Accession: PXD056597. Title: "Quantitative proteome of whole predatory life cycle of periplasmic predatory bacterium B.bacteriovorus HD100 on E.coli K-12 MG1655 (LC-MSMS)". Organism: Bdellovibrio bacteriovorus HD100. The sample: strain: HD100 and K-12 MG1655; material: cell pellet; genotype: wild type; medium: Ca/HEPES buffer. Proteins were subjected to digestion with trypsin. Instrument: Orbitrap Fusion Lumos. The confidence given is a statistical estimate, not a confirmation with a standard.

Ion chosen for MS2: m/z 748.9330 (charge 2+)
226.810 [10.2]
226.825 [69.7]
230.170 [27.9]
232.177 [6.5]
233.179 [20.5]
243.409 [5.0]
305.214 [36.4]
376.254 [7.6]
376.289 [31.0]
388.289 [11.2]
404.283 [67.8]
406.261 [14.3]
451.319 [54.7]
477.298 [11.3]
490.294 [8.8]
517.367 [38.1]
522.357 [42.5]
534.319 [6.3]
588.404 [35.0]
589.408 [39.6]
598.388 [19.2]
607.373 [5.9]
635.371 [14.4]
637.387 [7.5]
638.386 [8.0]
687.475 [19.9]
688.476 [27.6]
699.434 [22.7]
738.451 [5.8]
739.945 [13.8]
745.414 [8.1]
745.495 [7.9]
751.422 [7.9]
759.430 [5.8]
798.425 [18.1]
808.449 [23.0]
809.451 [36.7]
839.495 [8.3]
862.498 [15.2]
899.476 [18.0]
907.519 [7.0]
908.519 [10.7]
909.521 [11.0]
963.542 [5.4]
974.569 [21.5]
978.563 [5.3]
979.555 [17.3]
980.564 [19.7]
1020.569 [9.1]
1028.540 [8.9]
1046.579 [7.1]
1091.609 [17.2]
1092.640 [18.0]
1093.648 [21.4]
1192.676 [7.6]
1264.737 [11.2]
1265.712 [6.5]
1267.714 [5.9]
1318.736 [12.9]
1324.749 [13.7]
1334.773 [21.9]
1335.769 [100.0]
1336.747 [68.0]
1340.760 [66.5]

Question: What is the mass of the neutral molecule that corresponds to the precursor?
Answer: Taking the proton mass 1.00728 off the m/z and then multiplying by 2 gives 1495.851 Da.

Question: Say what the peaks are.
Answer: 451.319 y1 +K[TMTpro]; 598.388 y2 +F; 699.434 y3 +T; 862.498 y4 +Y; 963.542 y5 +T; 1020.569 y6 +G; 1091.609 y7 +A; 406.261 b1 +[TMTpro]-T; 477.298 b2 +A; 534.319 b3 +G; 635.371 b4 +T; 798.425 b5 +Y; 899.476 b6 +T; 1028.540 b7-H2O; 607.373 a4; 305.214 whole tag

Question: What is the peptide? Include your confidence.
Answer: [TMTpro]-TAGTYTFK[TMTpro]
Conf.: secure
Likely interfering peptide: [TMTpro]-VIAVGNDAK[TMTpro] (2+), giving 517.367 b2; 522.357 y2; 588.404 b3; 637.387 y3; 687.475 b4; 751.422 y4; 808.449 y5; 907.519 y6